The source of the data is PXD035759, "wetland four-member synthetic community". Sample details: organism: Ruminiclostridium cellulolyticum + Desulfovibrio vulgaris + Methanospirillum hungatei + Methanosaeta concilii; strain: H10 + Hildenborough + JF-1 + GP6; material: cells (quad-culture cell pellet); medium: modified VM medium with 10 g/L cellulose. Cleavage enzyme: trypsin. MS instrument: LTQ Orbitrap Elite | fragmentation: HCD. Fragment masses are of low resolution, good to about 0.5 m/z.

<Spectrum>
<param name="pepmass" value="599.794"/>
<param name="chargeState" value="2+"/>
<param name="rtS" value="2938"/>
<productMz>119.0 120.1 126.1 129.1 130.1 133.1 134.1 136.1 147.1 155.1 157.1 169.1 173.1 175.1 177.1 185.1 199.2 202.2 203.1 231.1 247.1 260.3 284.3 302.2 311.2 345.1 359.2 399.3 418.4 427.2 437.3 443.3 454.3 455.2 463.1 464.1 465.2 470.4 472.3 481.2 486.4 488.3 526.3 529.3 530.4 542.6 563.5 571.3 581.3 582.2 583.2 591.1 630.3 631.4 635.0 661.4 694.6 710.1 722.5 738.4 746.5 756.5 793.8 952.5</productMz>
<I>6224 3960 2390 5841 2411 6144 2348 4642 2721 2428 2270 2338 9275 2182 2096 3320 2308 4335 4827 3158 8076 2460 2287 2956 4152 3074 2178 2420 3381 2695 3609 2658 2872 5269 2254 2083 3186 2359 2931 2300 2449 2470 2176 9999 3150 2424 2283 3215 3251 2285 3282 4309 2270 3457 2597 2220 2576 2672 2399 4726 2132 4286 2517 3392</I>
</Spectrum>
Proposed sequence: MVAYFGSPVID
Confidence: 99%
Not ruled out: none found
Elemental formula: C56H83N11O16S | Calculated monoisotopic mass: 1197.5740 Da | Share of listed intensity explained: 24% | Cleavages seen: 6 of 10 | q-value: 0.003 | Protein match: Carbohydrate-binding family 9 (Ccel_3463, B8I288) | Residues: 147-157
Fragment assignments:
y2: 247.1
a2: 203.1
b7-H2O: 738.4
Y immonium: 136.1
precursor-H2O(2+): 591.1
b7: 756.5
F immonium: 120.1
b9: 952.5
b4: 465.2
b2: 231.1
b3: 302.2
y4: 443.3
y1: 134.1